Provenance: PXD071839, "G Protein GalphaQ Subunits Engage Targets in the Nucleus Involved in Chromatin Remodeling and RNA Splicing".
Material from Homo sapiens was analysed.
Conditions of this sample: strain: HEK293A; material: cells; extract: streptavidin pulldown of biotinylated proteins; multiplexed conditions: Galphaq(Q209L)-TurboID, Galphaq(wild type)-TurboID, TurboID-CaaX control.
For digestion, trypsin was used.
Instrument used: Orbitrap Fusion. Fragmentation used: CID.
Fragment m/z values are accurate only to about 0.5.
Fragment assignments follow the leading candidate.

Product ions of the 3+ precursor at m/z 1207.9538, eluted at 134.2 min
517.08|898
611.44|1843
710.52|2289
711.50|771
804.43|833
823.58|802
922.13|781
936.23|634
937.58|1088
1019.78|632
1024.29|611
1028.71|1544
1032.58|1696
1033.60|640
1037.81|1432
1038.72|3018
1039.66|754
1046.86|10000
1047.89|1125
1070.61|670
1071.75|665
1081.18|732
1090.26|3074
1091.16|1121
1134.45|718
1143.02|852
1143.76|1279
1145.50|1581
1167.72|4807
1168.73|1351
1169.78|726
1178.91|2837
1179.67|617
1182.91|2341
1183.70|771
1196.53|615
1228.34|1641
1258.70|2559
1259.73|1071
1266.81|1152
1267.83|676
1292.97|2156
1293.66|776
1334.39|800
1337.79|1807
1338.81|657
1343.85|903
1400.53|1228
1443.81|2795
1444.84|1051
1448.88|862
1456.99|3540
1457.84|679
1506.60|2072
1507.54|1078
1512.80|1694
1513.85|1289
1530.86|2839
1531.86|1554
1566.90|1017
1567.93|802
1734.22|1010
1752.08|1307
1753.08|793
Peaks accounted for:
mz,ion
611.44,y2
710.52,y3
823.58,y4
937.58,y5
1038.72,y6
1167.72,y7
1266.81,y8
1337.79,y9
1566.90,y11
1752.08,y13
1046.86,y16++
1090.26,y17++
1182.91,y19++
1024.29,y25+++
804.43,b4
1032.58,b6
517.08,b6++
1258.70,b8
1443.81,b10
1530.86,b11
936.23,b14++
1028.71,b16++
1143.02,b18++
1178.91,b19++
1228.34,b20++
1292.97,b21++
1400.53,b23++
1456.99,b24++
1506.60,b25++
1448.88,y10-NH3
1037.81,y16-H2O++
1081.18,y17-H2O++
1512.80,b11-H2O
1019.78,b16-H2O++
1334.39,b22-H2O++
711.50,y3 isotope
1033.60,b6 isotope
1039.66,y6 isotope
1168.73,y7 isotope
1259.73,b8 isotope
1267.83,y8 isotope
1338.81,y9 isotope
1444.84,b10 isotope
1531.86,b11 isotope
1567.93,y11 isotope
1753.08,y13 isotope
Proposed sequence: [TMTpro]-SC[Carbamidomethyl]HDLDLLGQSPGWGQTQAVETNIVC[Carbamidomethyl]K[TMTpro] (99%)
Mods: a TMTpro tag on the N-terminus, carbamidomethylation on C2, carbamidomethylation on C26 and a TMTpro tag on K27
Chemical formula: C143[13C]14H251N39[15N]4O50S2
Calculated monoisotopic mass: 3620.8212 Da
Intensity explained: 83%
Backbone bonds with an ion: 16 of 26
Protein match: SH3 domain-binding protein 4 (SH3BP4, Q9P0V3)
Neutral mass: 3620.840 Da
Residues whose order the peaks leave open: S1-C2, H3-D4, L5-D6, G9-Q10, P12-W14, G15-Q16, T17-Q18, C26-K27